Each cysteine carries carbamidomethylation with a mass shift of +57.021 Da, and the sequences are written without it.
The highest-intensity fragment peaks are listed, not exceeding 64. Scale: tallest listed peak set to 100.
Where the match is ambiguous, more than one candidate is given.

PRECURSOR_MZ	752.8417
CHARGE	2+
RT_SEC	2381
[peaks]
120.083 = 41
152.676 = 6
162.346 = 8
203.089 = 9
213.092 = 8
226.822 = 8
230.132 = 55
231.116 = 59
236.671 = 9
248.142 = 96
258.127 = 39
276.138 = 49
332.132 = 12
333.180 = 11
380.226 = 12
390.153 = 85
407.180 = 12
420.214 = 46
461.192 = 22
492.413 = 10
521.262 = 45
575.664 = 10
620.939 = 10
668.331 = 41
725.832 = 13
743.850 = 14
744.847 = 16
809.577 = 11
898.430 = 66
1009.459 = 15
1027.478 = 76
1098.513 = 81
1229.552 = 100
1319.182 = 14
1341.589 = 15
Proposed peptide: QFMAETQ[+0.9840]FTSGEK
Est. probability: 99%
Modified residues: deamidation on Q7; Elemental formula: C65H97N15O24S; Mass error: +9.1 ppm; Matched intensity: 77%; Species: Homo sapiens; Residues the ladder does not order: Q1-F2, T6-Q7, G11-K13
Peak labels: 120.083 Imm-F | 203.089 internal MA | 248.142 a(2) | 258.127 b(2)-H2O | 276.138 b(2) | 332.132 internal MAE | 333.180 y(3) | 390.153 b(3)-NH3 | 407.180 b(3) | 420.214 y(4) | 461.192 b(4)-NH3 | 521.262 y(5) | 668.331 y(6) | 743.850 precursor-H2O++ | 898.430 y(8) | 1009.459 y(9)-H2O | 1027.478 y(9) | 1098.513 y(10) | 1229.552 y(11)

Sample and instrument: Taxon: Homo sapiens. Proteins were subjected to digestion with trypsin. Fragmentation = HCD.